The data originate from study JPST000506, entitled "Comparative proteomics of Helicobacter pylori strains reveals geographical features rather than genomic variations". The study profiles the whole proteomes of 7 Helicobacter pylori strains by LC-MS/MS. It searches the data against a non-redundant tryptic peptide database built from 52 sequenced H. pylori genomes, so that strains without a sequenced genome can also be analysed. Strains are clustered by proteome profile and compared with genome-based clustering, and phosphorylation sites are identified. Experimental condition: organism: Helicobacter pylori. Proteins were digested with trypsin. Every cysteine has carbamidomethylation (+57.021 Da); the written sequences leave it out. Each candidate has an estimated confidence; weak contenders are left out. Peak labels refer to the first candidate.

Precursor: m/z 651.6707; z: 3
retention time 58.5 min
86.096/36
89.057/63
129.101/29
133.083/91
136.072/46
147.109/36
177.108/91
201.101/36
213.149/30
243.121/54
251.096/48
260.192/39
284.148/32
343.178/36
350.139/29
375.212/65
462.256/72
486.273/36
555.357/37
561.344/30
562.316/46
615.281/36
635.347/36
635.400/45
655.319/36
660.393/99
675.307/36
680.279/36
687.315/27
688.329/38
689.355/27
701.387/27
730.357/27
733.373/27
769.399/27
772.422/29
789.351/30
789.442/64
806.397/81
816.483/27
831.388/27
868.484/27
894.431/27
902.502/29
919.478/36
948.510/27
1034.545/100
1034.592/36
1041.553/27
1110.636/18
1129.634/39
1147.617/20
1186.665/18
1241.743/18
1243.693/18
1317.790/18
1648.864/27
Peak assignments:
m/z 86.096: imm(L/I)
m/z 129.101: y1-H2O
m/z 136.072: a1
m/z 147.109: y1
m/z 251.096: a2
m/z 260.192: y2
m/z 375.212: y3
m/z 462.256: y4
m/z 561.344: y5
m/z 660.393: y6
m/z 675.307: b6-H2O
m/z 772.422: y7-NH3
m/z 789.442: y7
m/z 806.397: b7
m/z 919.478: b8
m/z 1034.545: y10
m/z 1129.634: y11-H2O
m/z 1147.617: y11
m/z 1243.693: y12-NH3
Suggested sequence: YDELTALLSSAEVVSDIK (99%)
Calculated mass: 1951.9990 Da | Matched intensity: 41% | Bond coverage: 9 of 17 | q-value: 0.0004 | Protein: Peptide chain release factor 1 (prfA, P55998) | Order not fixed by the main ion series: Y1-L7, S9-A11